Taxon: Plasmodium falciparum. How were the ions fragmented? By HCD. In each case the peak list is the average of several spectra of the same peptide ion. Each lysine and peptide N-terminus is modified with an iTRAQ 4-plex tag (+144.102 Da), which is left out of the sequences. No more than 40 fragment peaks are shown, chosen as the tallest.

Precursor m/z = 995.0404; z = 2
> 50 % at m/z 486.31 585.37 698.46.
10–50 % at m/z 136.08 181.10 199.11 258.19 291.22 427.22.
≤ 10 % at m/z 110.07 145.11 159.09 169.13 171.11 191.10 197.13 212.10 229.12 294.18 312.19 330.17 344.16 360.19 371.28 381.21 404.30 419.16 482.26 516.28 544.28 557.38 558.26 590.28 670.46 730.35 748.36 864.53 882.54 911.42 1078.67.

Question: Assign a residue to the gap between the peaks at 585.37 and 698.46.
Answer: Difference 113.09, in line with leucine or isoleucine (L/I) (residue mass 113.08).

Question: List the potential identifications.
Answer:
  IIDVLPSPVYPTIDMTA - high

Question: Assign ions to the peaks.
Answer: b4 (585.37), b3 (486.31), b5 (698.46), PTID internal (427.22), imm Y (136.08), PT internal (199.11), PT-H2O internal (181.10), b1 (258.19), whole tag (145.11), PSPV internal (381.21), b7 (882.54), y7 (748.36), PTI-H2O internal (294.18), PV internal (197.13), a4 (557.38), y2 (191.10), b9 (1078.67), b2 (371.28), b7-H2O (864.53), PT-CO internal (171.11), PSPVY internal (544.28), PV-CO internal (169.13), PVY internal (360.19), y7-H2O (730.35), PTIDM internal (558.26), ID internal (229.12), TID internal (330.17), a5 (670.46), PTI internal (312.19), y8 (911.42), y4-H2O (419.16)